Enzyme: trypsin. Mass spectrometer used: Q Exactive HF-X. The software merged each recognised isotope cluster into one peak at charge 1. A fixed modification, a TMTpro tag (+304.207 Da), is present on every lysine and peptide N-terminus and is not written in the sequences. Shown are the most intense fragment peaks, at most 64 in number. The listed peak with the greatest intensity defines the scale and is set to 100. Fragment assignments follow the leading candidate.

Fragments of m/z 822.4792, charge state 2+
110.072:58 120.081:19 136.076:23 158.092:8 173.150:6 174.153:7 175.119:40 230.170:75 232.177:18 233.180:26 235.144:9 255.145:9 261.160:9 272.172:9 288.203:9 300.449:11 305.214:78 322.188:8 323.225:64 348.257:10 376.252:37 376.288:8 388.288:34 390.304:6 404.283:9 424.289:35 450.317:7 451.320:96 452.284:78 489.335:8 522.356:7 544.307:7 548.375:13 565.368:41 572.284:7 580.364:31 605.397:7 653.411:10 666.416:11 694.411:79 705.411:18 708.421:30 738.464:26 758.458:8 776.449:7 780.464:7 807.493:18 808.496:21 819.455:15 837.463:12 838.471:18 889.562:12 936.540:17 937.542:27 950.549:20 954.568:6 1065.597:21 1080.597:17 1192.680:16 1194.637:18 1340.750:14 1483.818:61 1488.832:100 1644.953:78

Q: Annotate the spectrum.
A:
451.320  y1 +K
580.364  y2 +E
708.421  y3 +Q
837.463  y4 +E
950.549  y5 +L
1192.680  y7 +IE
452.284  b1 +F
565.368  b2 +I
694.411  b3 +E
807.493  b4 +L
936.540  b5 +E
819.455  y4-18
424.289  a1
666.416  a3
120.081  imm(F)
305.214  intact tag

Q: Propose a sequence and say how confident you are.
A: FIELEQEK
Match confidence: confident

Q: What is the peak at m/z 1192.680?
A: m/z 1192.680: y7, the last 7 residues (IELEQEK), charge 1+.

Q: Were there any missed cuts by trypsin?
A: None.

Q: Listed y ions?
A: y1, y2, y3, y4, y5 and y7.